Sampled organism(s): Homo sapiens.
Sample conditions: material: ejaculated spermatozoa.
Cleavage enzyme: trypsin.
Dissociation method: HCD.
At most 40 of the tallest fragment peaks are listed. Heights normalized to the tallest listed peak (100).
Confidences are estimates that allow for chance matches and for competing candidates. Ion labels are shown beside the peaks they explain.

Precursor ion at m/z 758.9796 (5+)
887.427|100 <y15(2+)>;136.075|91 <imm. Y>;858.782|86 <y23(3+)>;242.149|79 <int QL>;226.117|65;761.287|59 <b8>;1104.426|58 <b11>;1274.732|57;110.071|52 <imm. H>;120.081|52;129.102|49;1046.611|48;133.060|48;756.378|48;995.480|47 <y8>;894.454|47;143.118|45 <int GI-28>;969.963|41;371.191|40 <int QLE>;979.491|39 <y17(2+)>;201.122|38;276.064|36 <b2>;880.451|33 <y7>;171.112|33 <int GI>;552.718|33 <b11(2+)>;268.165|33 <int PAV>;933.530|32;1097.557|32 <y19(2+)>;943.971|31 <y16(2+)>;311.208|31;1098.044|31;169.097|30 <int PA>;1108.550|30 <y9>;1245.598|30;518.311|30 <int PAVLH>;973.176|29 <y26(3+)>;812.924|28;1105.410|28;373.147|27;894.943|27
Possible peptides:
- DC[+57.0215]GKGGEGIDDLPAVLHVAIPATMQHIDYQLETAR (fairly confident)
Mods: carbamidomethylation on C2
Molecular formula: C163H260N46O54S2
Monoisotopic mass: 3789.8454 Da
Explained intensity: 59%
Backbone bonds with an ion: 12 of 34
Protein's organism: Homo sapiens